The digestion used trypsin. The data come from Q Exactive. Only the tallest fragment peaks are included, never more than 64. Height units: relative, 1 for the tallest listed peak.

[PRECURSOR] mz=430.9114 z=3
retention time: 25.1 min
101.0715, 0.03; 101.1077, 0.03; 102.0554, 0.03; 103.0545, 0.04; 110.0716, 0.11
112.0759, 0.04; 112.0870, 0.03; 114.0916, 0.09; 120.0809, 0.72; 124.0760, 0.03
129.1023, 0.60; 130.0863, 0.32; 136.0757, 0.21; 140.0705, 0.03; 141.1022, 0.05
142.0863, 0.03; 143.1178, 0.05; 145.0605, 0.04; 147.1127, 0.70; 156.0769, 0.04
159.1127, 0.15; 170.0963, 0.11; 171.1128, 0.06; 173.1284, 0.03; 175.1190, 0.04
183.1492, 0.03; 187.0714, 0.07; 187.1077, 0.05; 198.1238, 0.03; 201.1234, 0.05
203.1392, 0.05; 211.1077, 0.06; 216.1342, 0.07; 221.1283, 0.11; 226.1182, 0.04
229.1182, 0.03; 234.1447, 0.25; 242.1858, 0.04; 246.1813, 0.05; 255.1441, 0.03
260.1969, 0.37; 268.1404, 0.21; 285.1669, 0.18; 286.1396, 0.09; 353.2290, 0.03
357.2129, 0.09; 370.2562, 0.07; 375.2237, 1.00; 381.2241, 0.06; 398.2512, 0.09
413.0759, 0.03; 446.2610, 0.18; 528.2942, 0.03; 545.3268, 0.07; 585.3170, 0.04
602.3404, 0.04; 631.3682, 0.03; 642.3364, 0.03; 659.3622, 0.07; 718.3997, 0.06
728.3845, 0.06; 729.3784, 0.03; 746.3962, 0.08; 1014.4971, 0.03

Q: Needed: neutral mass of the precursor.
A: M = (m/z − 1.00728) × 3 = 1289.712 Da.

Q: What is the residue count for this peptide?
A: It contains 12 residues.

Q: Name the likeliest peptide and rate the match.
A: QRIFGGSVADIK (prob. 99%)

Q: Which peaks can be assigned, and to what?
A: 101.0715: a1 | 101.1077: Imm-K | 112.0870: Imm-R-NH3 | 120.0809: Imm-F | 129.1023: y1-H2O | 130.0863: y1-NH3 | 143.1178: VA-CO internal | 145.0605: GS internal | 147.1127: y1 | 159.1127: SV-CO internal | 171.1128: VA internal | 187.0714: AD internal | 187.1077: SV internal | 201.1234: DI-CO internal | 229.1182: DI internal | 242.1858: y2-H2O | 260.1969: y2 | 268.1404: b2-NH3 | 285.1669: b2 | 286.1396: VAD internal | 357.2129: y3-H2O | 370.2562: a3 | 375.2237: y3 | 381.2241: b3-NH3 | 398.2512: b3 | 446.2610: y4 | 528.2942: b4-NH3 | 585.3170: b5-NH3 | 602.3404: b5 | 631.3682: a6 | 642.3364: b6-NH3 | 659.3622: b6 | 718.3997: a7 | 728.3845: b7-H2O | 746.3962: b7 | 1014.4971: b10-NH3